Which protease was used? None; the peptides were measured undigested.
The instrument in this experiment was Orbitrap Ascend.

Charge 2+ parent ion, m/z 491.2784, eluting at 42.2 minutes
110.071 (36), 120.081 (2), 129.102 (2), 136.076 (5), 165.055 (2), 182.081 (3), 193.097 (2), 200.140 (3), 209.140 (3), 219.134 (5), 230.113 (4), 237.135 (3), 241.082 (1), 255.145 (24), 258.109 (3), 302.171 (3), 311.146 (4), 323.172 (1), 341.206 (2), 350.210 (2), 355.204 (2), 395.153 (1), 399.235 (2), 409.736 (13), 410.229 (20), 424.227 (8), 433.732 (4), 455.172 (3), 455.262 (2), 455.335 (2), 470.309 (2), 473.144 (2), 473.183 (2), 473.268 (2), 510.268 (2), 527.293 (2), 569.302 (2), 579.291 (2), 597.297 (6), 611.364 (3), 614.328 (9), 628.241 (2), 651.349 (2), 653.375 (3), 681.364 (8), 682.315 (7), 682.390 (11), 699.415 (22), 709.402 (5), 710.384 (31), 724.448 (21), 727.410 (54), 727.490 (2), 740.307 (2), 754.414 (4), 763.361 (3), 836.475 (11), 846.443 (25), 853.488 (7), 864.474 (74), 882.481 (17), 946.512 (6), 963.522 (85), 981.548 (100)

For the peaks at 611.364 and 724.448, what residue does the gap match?
A residue mass of 113.084, that of leucine or isoleucine (L/I), matches the observed gap of 113.084.

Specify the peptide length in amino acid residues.
Residues: 8.

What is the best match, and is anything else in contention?
QEIRSIHV
Match probability: 99%
Other candidates: none found

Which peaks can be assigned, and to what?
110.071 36 Imm-H
120.081 2 ?
129.102 2 ?
136.076 5 ?
165.055 2 ?
182.081 3 ?
193.097 2 ?
200.140 3 ?
209.140 3 ?
219.134 5 ?
230.113 4 a2
237.135 3 y2-H2O
241.082 1 b2-NH3
255.145 24 y2
258.109 3 b2
302.171 3 ?
311.146 4 ?
323.172 1 ?
341.206 2 ?
350.210 2 ?
355.204 2 b6-H2O^2
395.153 1 ?
399.235 2 int(EIR)
409.736 13 ?
410.229 20 ?
424.227 8 b7-NH3^2
433.732 4 ?
455.172 3 ?
455.262 2 y4
455.335 2 ?
470.309 2 int(IRSI)
473.144 2 ?
473.183 2 ?
473.268 2 ?
510.268 2 b4-NH3
527.293 2 b4
569.302 2 ?
579.291 2 ?
597.297 6 b5-NH3
611.364 3 y5
614.328 9 b5
628.241 2 ?
651.349 2 ?
653.375 3 ?
681.364 8 ?
682.315 7 ?
682.390 11 ?
699.415 22 a6
709.402 5 b6-H2O
710.384 31 b6-NH3
724.448 21 y6
727.410 54 b6
727.490 2 ?
740.307 2 ?
754.414 4 ?
763.361 3 ?
836.475 11 a7
846.443 25 ?
853.488 7 y7
864.474 74 b7
882.481 17 ?
946.512 6 ?
963.522 85 ?
981.548 100 precursor

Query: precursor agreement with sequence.
With a calculated m/z of 491.2774, the error comes to +2.0 ppm.

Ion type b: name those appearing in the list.
b2, b4, b5, b6 and b7.

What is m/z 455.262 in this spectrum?
The peak at m/z 455.262 is y4: the last 4 residues (SIHV), charge 1+.